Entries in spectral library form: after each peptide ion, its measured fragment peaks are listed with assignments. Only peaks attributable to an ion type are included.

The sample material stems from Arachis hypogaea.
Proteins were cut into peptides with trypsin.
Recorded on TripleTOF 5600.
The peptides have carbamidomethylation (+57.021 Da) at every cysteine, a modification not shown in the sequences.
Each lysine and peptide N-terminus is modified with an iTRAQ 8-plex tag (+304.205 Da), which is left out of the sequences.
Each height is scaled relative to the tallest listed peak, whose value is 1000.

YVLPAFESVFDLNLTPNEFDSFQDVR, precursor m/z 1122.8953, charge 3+
274.190   686 "y2", 305.214   247 "intact tag", 445.201   387 "int. PAFE", 468.276   952 "b1", 490.222   263 "int. FDLN",
517.257   370 "y4", 567.342   678 "b2", 603.233   246 "int. PNEFD", 680.412   1000 "b3", 751.369   680 "y6",
848.511   622 "b5", 866.405   309 "y7", 995.596   439 "b6", 1013.478   266 "y8", 1142.498   247 "y9",
1193.635   636 "b8-H2O", 1211.680   263 "b8", 1353.603   871 "y11", 1454.602   266 "y12"
ID confidence: confident, 99%

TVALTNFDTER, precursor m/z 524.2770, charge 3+
112.088   160 "Imm-R-NH3", 158.092   259 "y1-NH3", 175.118   1000 "y1", 287.142   188 "y2-NH3", 305.209   300 "intact tag",
405.208   599 "y3", 406.265   439 "b1", 487.327   199 "b2-H2O", 505.334   530 "b2", 520.229   331 "y4",
576.354   696 "b3", 667.292   271 "y5", 689.451   179 "b4", 781.336   170 "y6", 882.408   279 "y7",
995.476   188 "y8"
ID confidence: confident, 99%

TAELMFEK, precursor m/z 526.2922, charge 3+
104.055   142 "Imm-M", 305.209   203 "intact tag", 406.260   286 "b1", 449.290   87 "a2", 451.316   998 "y1",
459.282   141 "b2-H2O", 477.289   306 "b2", 562.354   324 "y2-H2O", 578.349   223 "a3", 580.376   100 "y2",
588.317   122 "b3-H2O", 606.326   1000 "b3", 719.426   406 "b4", 727.419   245 "y3", 850.456   325 "b5",
997.537   60 "b6"
ID confidence: confident, 99%

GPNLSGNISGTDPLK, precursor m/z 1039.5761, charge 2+
305.209   206 "intact tag", 362.234   668 "b1", 451.319   932 "y1", 564.399   156 "y2", 658.417   316 "a4",
661.451   732 "y3", 686.404   478 "b4", 773.429   218 "b5", 776.491   250 "y4", 830.458   185 "b6",
934.578   165 "y6", 944.507   559 "b7", 1021.581   271 "y7", 1030.602   207 "precursor-H2O^2+", 1031.072   146 "precursor-NH3^2+",
1031.560   272 "precursor-NH3^2+ M+1", 1057.597   249 "b8", 1144.630   372 "b9", 1201.635   144 "b10", 1302.709   129 "b11",
1305.705   144 "y10", 1392.784   249 "y11", 1399.726   164 "b12-H2O", 1400.702   310 "b12-NH3", 1417.723   1000 "b12"
ID confidence: confident, 99%